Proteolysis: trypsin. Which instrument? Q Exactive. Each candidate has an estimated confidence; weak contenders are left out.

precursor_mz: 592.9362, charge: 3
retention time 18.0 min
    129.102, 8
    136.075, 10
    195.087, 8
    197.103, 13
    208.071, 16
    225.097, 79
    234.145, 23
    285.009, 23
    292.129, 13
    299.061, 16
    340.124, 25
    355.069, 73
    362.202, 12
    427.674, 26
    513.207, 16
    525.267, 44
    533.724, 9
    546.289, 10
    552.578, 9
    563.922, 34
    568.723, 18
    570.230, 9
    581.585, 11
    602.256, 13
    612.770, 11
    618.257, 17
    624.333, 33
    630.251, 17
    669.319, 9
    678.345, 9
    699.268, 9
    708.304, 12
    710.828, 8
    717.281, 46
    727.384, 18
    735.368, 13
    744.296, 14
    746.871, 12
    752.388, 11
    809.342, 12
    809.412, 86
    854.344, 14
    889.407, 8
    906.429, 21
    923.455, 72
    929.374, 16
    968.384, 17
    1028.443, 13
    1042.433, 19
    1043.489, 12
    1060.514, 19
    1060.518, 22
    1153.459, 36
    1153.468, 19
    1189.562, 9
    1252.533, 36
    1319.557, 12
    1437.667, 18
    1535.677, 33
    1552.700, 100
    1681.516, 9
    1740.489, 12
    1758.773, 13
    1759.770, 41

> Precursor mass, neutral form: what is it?
1775.787 Da, i.e. (m/z − 1.00728) × 3.

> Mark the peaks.
234.15 [y2], 362.20 [y3], 525.27 [y4], 624.33 [y5], 752.39 [y6], 809.41 [y7], 923.46 [y8], 1060.52 [y9], 1189.56 [y10], 1437.67 [y12], 1552.70 [y13], 563.92 [y14+++], 225.10 [b2], 340.12 [b3], 717.28 [b6], 854.34 [b7], 427.67 [b7++], 968.38 [b8], 513.21 [b9++], 1153.47 [b10], 1252.53 [b11], 708.30 [b12++], 129.10 [y1-H2O], 735.37 [y6-NH3], 906.43 [y8-NH3], 1043.49 [y9-NH3], 710.83 [y12-NH3++], 1535.68 [y13-NH3], 570.23 [b5-H2O], 699.27 [b6-H2O], 568.72 [b10-NH3++], 618.26 [b11-NH3++], 197.10 [a2], 292.13 [internal YQ], 136.08 [imm. Y]

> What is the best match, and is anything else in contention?
SHDTFEHNGQVYQSK [0.99]